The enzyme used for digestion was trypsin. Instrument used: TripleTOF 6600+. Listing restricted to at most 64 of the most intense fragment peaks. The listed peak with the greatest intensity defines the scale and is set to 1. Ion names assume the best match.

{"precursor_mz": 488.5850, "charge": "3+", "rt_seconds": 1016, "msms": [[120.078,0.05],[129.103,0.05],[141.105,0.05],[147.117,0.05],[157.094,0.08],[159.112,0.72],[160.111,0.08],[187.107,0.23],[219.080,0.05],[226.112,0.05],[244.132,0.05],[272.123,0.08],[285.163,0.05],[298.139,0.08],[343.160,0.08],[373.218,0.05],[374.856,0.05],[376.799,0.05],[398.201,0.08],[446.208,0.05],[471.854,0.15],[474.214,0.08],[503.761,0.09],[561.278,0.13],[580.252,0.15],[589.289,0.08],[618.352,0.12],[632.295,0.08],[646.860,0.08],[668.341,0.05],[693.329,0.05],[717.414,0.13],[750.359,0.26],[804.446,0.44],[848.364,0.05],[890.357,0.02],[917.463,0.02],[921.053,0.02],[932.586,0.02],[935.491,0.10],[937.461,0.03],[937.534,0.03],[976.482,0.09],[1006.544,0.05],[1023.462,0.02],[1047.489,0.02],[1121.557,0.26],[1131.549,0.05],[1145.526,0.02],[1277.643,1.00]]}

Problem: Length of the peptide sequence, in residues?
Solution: Number of residues: 14.

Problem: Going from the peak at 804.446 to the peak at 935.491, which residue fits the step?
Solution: The separation is 131.045, consistent with methionine (M) at residue mass 131.040.

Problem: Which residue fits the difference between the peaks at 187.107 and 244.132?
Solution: Spacing 57.025 -> glycine (G), residue mass 57.021.

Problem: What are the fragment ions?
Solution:
  618.352 y5
  717.414 y6
  804.446 y7
  935.491 y8
  503.761 y9²⁺
  1121.557 y10
  561.278 y10²⁺
  1277.643 y12
  187.107 b2
  244.132 b3
  129.103 y1-H2O
  917.463 y8-H2O
  159.112 a2
  219.080 internal MS
  272.123 internal GVD
  343.160 internal GVDA

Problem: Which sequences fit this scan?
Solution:
  SVGVDAMSVDDLKK (confidence 99%)

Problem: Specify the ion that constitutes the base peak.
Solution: m/z 1277.643: y12, the last 12 residues (GVDAMSVDDLKK), charge 1+.